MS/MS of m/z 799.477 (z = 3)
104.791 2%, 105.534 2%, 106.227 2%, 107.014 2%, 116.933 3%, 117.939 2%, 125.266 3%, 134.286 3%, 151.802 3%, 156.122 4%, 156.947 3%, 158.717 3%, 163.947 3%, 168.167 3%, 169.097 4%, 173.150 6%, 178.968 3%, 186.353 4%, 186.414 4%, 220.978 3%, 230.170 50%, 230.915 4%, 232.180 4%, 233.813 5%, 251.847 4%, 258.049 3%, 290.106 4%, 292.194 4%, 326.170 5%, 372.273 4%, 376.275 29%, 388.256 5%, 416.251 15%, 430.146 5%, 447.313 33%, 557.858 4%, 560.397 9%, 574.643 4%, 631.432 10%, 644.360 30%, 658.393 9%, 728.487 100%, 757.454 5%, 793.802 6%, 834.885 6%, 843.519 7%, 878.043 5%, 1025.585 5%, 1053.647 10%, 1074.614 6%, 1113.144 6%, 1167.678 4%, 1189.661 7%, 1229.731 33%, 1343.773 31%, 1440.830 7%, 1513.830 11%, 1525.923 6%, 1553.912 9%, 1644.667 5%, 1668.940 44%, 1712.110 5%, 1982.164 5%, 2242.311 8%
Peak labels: 376.275 y1 +K[TMT6plex], 447.313 y2 +A, 560.397 y3 +L, 631.432 y4 +A, 728.487 y5 +P, 843.519 y6 +D, 1053.647 y8 +PL, 416.251 b1 +[TMT6plex]-W, 644.360 b3 +LD, 557.858 b5++ +LK[TMT6plex], 1229.731 b6 +D, 1343.773 b7 +N, 1440.830 b8 +P, 1553.912 b9 +L, 1668.940 b10 +D, 388.256 a1, 1525.923 a9, 793.802 precursor-NH3+++, 169.097 internal PA, 326.170 internal PLD, 230.170 intact tag
Likeliest peptide: [TMT6plex]-WLDLK[TMT6plex]DNPLDPALAK[TMT6plex] (prob. 99%)
Modifications: a TMT 6/10/11-plex tag on the N-terminus, a TMT 6/10/11-plex tag on K5 and a TMT 6/10/11-plex tag on K15
Formula: C103[13C]12H185N22[15N]3O29
Explained intensity: 71%

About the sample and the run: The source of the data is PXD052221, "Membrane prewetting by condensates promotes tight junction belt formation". Organism: Canis lupus familiaris. Sample details: strain: MDCK-II. The digest was prepared with trypsin. Instrument of acquisition: Orbitrap Fusion Lumos.